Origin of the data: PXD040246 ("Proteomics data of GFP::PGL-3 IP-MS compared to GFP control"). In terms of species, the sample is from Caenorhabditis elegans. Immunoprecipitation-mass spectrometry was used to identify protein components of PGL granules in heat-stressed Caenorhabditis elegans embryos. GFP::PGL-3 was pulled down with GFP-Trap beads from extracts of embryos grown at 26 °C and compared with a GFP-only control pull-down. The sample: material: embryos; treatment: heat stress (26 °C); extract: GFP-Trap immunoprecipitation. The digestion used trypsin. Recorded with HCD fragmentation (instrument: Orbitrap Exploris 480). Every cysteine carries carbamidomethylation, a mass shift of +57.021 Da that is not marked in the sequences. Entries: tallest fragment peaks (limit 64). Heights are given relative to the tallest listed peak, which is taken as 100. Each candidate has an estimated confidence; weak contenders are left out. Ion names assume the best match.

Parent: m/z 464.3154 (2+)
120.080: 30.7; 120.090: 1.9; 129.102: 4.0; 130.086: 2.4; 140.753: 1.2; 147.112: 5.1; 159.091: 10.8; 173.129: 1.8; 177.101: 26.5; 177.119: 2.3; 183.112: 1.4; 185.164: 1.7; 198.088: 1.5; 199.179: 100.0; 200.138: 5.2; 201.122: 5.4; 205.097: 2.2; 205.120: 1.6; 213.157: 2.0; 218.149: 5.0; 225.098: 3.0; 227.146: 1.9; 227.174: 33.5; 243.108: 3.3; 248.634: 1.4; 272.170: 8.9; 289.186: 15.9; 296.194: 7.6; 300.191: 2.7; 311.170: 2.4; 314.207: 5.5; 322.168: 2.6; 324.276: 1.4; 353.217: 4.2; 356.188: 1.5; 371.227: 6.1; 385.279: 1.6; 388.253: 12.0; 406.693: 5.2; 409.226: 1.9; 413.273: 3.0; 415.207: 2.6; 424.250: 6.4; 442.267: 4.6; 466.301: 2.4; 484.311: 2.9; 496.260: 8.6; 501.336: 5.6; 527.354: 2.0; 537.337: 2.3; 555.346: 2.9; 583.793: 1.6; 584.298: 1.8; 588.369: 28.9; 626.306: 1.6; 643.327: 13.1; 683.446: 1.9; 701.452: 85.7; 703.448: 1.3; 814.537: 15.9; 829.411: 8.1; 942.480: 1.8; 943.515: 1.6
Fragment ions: y1 = 147.112, y2 = 218.149, y3 = 289.186, y4 = 388.253, y5 = 501.336, y6 = 588.369, y7 = 701.452, y8 = 814.537, b2 = 227.174, y1-H2O = 129.102, y1-NH3 = 130.086, y2-H2O = 200.138, y2-NH3 = 201.122, y4-NH3 = 371.227, y5-NH3 = 484.311, y7-H2O = 683.446, a2 = 199.179, int IV-CO = 185.164, int IV = 213.157, int ILS-H2O = 296.194, int SIV = 300.191, int ILS = 314.207, int LSIV = 413.273
Suggested sequence: IILSIVAAK (0.99)
Mods: none
Calculated mass: 926.6165 Da
Intensity explained: 66%
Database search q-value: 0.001
Protein's organism: Caenorhabditis elegans
Measured neutral mass: 926.616 Da